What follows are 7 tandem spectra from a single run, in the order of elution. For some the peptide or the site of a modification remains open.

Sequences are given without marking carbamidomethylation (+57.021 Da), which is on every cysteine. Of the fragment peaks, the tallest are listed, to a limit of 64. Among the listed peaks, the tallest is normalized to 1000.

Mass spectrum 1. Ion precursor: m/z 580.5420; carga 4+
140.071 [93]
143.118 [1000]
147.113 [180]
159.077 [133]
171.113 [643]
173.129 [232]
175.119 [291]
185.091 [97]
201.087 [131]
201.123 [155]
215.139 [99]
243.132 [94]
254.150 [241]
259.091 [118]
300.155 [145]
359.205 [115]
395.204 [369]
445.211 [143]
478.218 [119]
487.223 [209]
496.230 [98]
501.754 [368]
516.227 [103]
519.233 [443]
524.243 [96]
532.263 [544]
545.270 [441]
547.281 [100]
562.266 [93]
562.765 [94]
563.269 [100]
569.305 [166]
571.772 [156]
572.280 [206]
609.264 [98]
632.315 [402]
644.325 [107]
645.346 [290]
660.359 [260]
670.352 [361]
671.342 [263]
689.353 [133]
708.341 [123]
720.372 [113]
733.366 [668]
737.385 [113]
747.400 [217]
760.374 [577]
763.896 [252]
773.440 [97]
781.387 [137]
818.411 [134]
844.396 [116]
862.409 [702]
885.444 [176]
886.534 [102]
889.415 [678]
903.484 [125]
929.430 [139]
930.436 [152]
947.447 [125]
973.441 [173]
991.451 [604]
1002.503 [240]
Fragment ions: {"147.113": "y1 +K", "569.305": "y5", "670.352": "y6 +T", "885.444": "y8 +SQ", "781.387": "y7-NH3", "708.341": "b14-H2O++"}
Call: ETAEAGRDKTGGFLSQTGEHVK with an M+1 precursor (60%); or something else (40%)

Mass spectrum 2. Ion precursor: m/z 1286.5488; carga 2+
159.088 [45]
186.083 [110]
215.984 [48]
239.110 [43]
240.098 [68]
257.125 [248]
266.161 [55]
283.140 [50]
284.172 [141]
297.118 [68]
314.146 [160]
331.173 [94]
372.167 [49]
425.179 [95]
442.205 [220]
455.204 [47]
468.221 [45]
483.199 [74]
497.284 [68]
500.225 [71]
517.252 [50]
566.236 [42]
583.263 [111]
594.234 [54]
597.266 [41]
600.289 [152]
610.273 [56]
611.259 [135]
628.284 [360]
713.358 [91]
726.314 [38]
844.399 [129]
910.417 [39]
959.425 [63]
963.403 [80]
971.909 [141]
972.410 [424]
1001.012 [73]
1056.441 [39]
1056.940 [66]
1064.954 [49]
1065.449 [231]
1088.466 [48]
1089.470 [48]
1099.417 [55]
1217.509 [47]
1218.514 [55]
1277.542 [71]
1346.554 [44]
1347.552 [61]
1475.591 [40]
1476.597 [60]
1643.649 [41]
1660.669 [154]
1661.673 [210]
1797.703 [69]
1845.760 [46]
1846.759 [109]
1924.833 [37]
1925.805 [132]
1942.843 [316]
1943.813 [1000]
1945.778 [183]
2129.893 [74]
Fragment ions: {"284.172": "y2 +HK", "497.284": "y4 +NV", "713.358": "y6 +SE", "844.399": "y7 +M", "959.425": "y8 +D", "1088.466": "y9 +E", "1217.509": "y10 +E", "1346.554": "y11 +E", "1475.591": "y12 +E", "1661.673": "y14 +GQ[+0.9840]", "1846.759": "y16 +GQ", "972.410": "y17++ +P", "2129.893": "y18 +W", "1065.449": "y18++", "314.146": "b3 +GQQ", "442.205": "b4 +Q", "628.284": "b5 +W", "910.417": "b8 +PGQ", "266.161": "y2-H2O", "1643.649": "y14-H2O", "963.403": "y17-H2O++", "1056.441": "y18-H2O++", "297.118": "b3-NH3", "425.179": "b4-NH3", "610.273": "b5-H2O", "611.259": "b5-NH3", "600.289": "a5", "257.125": "int(QQ)", "283.140": "int(PGQ)", "1056.940": "y18-H2O++ 13C", "1089.470": "y9 13C", "1218.514": "y10 13C", "1347.552": "y11 13C", "1476.597": "y12 13C"}
Call: GQQQWPGQGQ[+0.9840]EEEEDMSENVHK with an M+1 precursor (40%); or GQQQWPGQ[+0.9840]GQEEEEDMSENVHK with an M+1 precursor (30%); or GQQQWPGQGQEEEEDMSENVHK with an M+2 precursor (15%)
The extra dalton could be deamidation or an isotope peak.

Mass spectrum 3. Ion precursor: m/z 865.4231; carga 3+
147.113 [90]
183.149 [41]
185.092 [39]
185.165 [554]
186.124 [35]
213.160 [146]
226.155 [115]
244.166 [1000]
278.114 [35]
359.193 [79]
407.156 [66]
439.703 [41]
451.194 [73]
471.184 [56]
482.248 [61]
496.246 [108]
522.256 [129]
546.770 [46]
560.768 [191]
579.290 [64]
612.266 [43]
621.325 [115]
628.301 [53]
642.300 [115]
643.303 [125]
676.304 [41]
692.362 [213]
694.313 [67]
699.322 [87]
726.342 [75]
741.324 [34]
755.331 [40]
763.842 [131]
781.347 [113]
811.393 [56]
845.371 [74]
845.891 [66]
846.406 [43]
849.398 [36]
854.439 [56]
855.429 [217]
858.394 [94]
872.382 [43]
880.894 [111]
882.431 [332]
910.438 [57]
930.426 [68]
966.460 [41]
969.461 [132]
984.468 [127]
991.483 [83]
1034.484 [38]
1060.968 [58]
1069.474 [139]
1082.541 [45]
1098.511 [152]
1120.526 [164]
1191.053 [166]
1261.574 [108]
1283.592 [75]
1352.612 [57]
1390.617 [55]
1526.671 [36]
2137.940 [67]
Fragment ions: {"147.113": "y1 +K", "244.166": "y2 +P", "359.193": "y3 +D", "522.256": "y4 +Y", "621.325": "y5 +V", "692.362": "y6 +A", "855.429": "y7 +Y", "984.468": "y8 +E", "1098.511": "y9 +N", "1261.574": "y10 +Y", "1390.617": "y11 +E", "1034.484": "y17++", "1191.053": "y20++ +PSE", "213.160": "b2 +LV", "226.155": "y2-H2O", "966.460": "y8-H2O", "185.165": "a2", "185.092": "int(PS)", "278.114": "int(YN)", "407.156": "int(EYN)", "451.194": "int(PSEH)", "579.290": "int(PSEHK)", "694.313": "int(PSEHKD)"}
Call: LVPSEHKDSPLEYNEYAVYDPK with an M+1 precursor (99%)
Modifications: none | Formula: C118H173N27O39 | Calculated mass: 2592.2384 Da | Share of listed intensity explained: 53%

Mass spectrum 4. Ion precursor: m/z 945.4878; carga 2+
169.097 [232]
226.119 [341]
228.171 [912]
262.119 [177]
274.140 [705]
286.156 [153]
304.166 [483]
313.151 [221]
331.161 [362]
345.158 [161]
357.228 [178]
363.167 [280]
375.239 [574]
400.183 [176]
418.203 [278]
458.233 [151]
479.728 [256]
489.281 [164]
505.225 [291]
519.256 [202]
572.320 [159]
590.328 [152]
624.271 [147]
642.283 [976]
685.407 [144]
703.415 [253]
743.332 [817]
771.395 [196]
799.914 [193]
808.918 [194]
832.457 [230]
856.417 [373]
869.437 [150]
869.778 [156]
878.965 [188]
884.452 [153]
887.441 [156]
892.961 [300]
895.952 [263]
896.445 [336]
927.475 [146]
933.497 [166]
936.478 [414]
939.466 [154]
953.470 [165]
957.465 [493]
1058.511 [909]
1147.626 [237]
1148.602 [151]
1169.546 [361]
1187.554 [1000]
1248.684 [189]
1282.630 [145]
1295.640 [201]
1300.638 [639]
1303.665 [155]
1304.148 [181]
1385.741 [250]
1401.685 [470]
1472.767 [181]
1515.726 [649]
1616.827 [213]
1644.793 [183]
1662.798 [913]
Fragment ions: {"274.140": "y3 +PAS", "331.161": "y4 +G", "505.225": "y6 +SS", "642.283": "y7 +H", "743.332": "y8 +T", "856.417": "y9 +L", "957.465": "y10 +T", "1058.511": "y11 +T", "1187.554": "y12 +E", "1300.638": "y13 +L", "1401.685": "y14 +T", "1515.726": "y15 +N", "1662.798": "y16 +F", "895.952": "y17++ +K", "228.171": "b2 +VK", "375.239": "b3 +F", "489.281": "b4 +N", "590.328": "b5 +T", "703.415": "b6 +L", "832.457": "b7 +E", "933.497": "b8 +T", "1147.626": "b10 +TL", "1248.684": "b11 +T", "1385.741": "b12 +H", "1472.767": "b13 +S", "1616.827": "b15 +SG", "808.918": "b15++", "892.961": "b17++ +PA", "313.151": "y4-H2O", "400.183": "y5-H2O", "624.271": "y7-H2O", "1169.546": "y12-H2O", "1282.630": "y13-H2O", "1644.793": "y16-H2O", "887.441": "y17-NH3++", "357.228": "b3-H2O", "572.320": "b5-H2O", "685.407": "b6-H2O", "771.395": "b14-H2O++", "799.914": "b15-H2O++", "884.452": "b17-NH3++", "936.478": "precursor-H2O++", "169.097": "int(PA)", "226.119": "int(GPA)", "262.119": "int(FN)", "345.158": "int(FNT-H2O)", "363.167": "int(FNT)"}
Call: VKFNTLETTLTHSSGPAS (99%)
Modifications: none | Formula: C82H132N22O29 | Calculated mass: 1888.9531 Da | Share of listed intensity explained: 83%

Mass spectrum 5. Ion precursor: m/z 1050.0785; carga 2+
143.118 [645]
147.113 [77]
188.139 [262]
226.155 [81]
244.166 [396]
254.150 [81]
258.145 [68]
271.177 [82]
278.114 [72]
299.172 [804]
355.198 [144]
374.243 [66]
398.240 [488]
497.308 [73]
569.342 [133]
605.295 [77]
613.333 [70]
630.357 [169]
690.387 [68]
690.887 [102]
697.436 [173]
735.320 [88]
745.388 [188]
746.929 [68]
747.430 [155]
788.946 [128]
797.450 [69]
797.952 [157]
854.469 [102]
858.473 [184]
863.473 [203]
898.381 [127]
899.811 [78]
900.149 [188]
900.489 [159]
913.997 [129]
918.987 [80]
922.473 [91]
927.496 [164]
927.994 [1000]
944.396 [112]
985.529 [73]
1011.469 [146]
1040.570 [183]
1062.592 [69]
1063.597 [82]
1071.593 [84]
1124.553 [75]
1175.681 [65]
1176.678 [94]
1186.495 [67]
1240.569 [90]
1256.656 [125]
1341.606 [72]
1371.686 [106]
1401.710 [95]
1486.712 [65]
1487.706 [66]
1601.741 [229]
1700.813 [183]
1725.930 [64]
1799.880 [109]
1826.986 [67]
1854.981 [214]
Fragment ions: {"147.113": "y1 +K", "244.166": "y2 +P", "605.295": "y5 +TME", "922.473": "y8 +GFL", "569.342": "b5", "697.436": "b6 +K", "1062.592": "b9 +PMH", "1175.681": "b10 +I", "690.387": "b12++ +GF", "746.929": "b13++ +L", "797.450": "b14++ +T", "927.496": "b16++ +ME", "226.155": "y2-H2O", "355.198": "y3-H2O", "788.946": "b14-NH3++", "918.987": "b16-NH3++", "1040.570": "precursor-NH3++", "690.887": "b12++ 13C", "747.430": "b13++ 13C", "797.952": "b14++ 13C", "927.994": "b16++ 13C", "1063.597": "b9 13C", "1176.678": "b10 13C"}
Call: GRIIEKPMHIGFLTMEPK with an M+2 precursor (99%)
Modifications: none | Formula: C95H157N25O24S2 | Calculated mass: 2096.1275 Da | Share of listed intensity explained: 36%

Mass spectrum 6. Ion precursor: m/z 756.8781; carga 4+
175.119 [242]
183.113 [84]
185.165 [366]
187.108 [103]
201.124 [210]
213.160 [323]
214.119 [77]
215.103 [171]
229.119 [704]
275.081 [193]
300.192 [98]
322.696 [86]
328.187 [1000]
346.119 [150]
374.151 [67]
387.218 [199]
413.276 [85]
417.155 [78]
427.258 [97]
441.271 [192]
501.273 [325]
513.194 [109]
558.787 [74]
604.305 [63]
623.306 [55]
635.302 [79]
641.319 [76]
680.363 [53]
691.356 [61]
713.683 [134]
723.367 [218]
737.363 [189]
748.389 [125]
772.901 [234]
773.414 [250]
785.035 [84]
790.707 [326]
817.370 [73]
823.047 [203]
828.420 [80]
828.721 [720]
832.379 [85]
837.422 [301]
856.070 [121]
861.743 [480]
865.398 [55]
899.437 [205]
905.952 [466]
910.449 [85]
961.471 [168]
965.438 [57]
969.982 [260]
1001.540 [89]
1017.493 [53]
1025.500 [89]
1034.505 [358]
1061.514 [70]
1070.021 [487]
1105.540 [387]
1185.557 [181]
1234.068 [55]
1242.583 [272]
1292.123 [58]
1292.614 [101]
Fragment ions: {"175.119": "y1 +R", "322.696": "y5++", "387.218": "y6++ +E", "1001.540": "y8 +ID", "501.273": "y8++", "558.787": "y9++ +D", "623.306": "y10++ +E", "723.367": "y12++ +SI", "772.901": "y13++ +V", "837.422": "y14++ +E", "905.952": "y15++ +H", "604.305": "y15+++", "969.982": "y16++ +Q", "1034.505": "y17++ +E", "1070.021": "y18++ +A", "713.683": "y18+++", "1105.540": "y19++ +A", "737.363": "y19+++", "1185.557": "y20++ +C", "790.707": "y20+++", "1242.583": "y21++ +N", "828.721": "y21+++", "1292.123": "y22++ +V", "861.743": "y22+++", "899.437": "y23+++ +L", "229.119": "b2 +ID", "328.187": "b3 +V", "441.271": "b4 +L", "828.420": "y14-H2O++", "961.471": "y16-NH3++", "1025.500": "y17-H2O++", "1061.514": "y18-NH3++", "1234.068": "y21-NH3++", "201.124": "a2", "300.192": "a3", "413.276": "a4", "185.165": "int(VL-CO)", "187.108": "int(VS)", "213.160": "int(VL)", "214.119": "int(VN)", "215.103": "int(DV)", "275.081": "int(NC)", "346.119": "int(NCA)", "374.151": "int(VNC)", "417.155": "int(NCAA)", "427.258": "int(DVLV)", "1292.614": "y22++ 13C"}
Call: IDVLVNCAAEQHEVSIEDIDEARLER with an M+1 precursor (98%)
Modifications: only the fixed ones | Formula: C126H207N37O47S | Calculated mass: 3022.4666 Da | Share of listed intensity explained: 87%

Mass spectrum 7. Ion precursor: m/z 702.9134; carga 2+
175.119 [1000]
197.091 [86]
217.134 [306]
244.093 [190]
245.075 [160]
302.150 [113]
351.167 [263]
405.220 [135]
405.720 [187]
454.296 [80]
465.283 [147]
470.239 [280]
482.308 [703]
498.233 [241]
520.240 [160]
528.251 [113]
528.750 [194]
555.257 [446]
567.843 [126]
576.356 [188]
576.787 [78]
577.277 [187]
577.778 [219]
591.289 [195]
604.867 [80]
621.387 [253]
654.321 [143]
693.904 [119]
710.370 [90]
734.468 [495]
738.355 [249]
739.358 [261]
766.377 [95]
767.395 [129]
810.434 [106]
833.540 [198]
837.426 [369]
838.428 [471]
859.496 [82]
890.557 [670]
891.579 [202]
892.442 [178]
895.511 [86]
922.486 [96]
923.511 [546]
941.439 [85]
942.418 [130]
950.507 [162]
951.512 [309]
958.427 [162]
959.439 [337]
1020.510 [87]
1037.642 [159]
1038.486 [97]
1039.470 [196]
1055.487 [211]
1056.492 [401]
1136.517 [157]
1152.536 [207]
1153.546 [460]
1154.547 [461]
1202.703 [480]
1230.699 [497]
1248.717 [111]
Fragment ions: {"175.119": "y1 +R", "482.308": "y4 +PPL", "454.296": "y8++", "576.356": "y10++ +PF", "604.867": "y11++ +G", "197.091": "b2 +VN[-17.0265]", "351.167": "b4 +GP", "498.233": "b5 +F", "555.257": "b6 +G", "654.321": "b7 +V", "923.511": "b9 +IR", "1230.699": "b12 +PPL", "465.283": "y4-NH3", "621.387": "y5-NH3", "734.468": "y6-NH3", "833.540": "y7-NH3", "890.557": "y8-NH3", "567.843": "y10-NH3++", "470.239": "a5", "895.511": "a9", "1202.703": "a12", "693.904": "precursor-H2O++", "302.150": "int(GPF)"}
Call: VN[-17.0265]GPFGVIRPPLR (75%); or something else (25%)

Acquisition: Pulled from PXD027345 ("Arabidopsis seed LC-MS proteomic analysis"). Organism: Arabidopsis thaliana. The study follows total protein levels in Arabidopsis seeds at five physiological stages of germination: dry seed and 6, 26, 48 and 72 hours after imbibition, each in three biological replicates. The proteome was compared with total and polysome-associated mRNA from the same extracts to test whether changes in polysome association precede changes in protein abundance. Sample conditions: strain: Columbia-0; material: germinating seeds; genotype: wild type; extract: total protein, chloroform/methanol precipitation, tryptic digest. Proteins were digested with trypsin. Which instrument and fragmentation? Q Exactive HF and HCD.